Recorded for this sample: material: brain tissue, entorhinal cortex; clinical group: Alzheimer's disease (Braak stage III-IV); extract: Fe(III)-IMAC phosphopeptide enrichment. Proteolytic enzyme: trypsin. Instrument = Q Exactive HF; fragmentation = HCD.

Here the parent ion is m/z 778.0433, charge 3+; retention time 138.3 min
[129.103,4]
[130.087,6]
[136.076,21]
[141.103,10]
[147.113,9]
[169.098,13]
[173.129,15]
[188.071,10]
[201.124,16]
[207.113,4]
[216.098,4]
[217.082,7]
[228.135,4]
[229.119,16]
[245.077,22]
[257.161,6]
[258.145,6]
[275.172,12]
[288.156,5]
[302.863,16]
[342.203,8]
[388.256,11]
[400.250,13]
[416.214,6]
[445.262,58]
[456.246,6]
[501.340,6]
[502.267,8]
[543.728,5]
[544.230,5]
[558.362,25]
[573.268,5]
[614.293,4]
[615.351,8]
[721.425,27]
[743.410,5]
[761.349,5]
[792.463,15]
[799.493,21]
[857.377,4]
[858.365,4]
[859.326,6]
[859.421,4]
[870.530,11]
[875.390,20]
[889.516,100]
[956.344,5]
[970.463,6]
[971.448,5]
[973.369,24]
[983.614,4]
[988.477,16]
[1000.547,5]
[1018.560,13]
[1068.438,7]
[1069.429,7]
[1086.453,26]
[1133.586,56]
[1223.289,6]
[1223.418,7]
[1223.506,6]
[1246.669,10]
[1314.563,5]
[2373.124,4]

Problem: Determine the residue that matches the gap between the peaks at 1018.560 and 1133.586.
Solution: Spacing 115.026 -> aspartate (D), residue mass 115.027.

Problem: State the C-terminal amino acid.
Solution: The residue is lysine (K).

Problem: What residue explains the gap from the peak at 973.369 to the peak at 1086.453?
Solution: The gap equals 113.084 and corresponds to leucine or isoleucine (L/I), which has a residue mass of 113.084.

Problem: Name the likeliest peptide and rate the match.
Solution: SLSQS[Phospho]FENLLDEPAYGLIQK
Match probability: 98%
Also possible: -

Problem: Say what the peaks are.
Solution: 889.516 is y8+ | 445.262 is y8++ | 1133.586 is y10+ | 721.425 is y6+ | 1086.453 is b9+ | 558.362 is y5+ | 973.369 is b8+ | 245.077 is int. DE | 136.076 is imm. Y | 875.390 is b8-H3PO4+ | 229.119 is int. LD | 988.477 is b9-H3PO4+ | 201.124 is b2+ | 792.463 is y7+ | 173.129 is a2+ | 1018.560 is y9+ | 169.098 is int. PA | 275.172 is y2+ | 388.256 is y3+ | 141.103 is int. PA-CO | 1246.669 is y11+ | 147.113 is y1+ | 615.351 is int. PAYGLI | 502.267 is int. PAYGL | 342.203 is int. LLD | 1069.429 is b9-NH3+ | 1068.438 is b9-H2O+ | 217.082 is int. DE-CO | 258.145 is y2-NH3+ | 501.340 is y4+ | 130.087 is y1-NH3+ | 859.326 is b7+ | 456.246 is int. NLLD | 416.214 is b4+ | 257.161 is y2-H2O+ | 761.349 is b7-H3PO4+ | 1000.547 is y9-H2O+ | 288.156 is b3+ | 956.344 is b8-NH3+ | 1314.563 is b11+ | 129.103 is y1-H2O+ | 228.135 is int. NL | 216.098 is int. SQ

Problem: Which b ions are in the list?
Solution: b2, b3, b4, b7, b8, b9 and b11.

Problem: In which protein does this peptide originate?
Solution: Isoform 2 of TBC1 domain family member 15 (TBC1D15, Q8TC07-2), residues 201 to 220 (shared; other genes: 1).